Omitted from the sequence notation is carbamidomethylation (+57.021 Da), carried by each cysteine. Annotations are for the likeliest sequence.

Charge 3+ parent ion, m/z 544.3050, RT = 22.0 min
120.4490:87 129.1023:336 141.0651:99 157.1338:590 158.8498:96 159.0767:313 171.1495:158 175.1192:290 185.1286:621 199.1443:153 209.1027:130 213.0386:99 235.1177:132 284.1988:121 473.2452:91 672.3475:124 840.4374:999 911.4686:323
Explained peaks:
175.1192: y1 +R
473.2452: y4 +NPS
672.3475: y7 +GAA
840.4374: y9 +PA
911.4686: y10 +A
185.1286: b2 +LA
284.1988: b3 +V
157.1338: a2
171.1495: VV-CO internal
199.1443: VV internal
209.1027: HA internal
Rank 1: LAVVVTHAPAGAANPSR (prob. 0.90)
PTMs: none
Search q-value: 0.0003
Order not fixed by the main ion series: L1-A2, V4-H7, P9-A10, G11-A13, N14-S16

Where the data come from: Sample source (organism): Microbacterium sp. Sample conditions: strain: HG3. Proteolysis was carried out with trypsin. Mass spectrometer used: Q Exactive HF.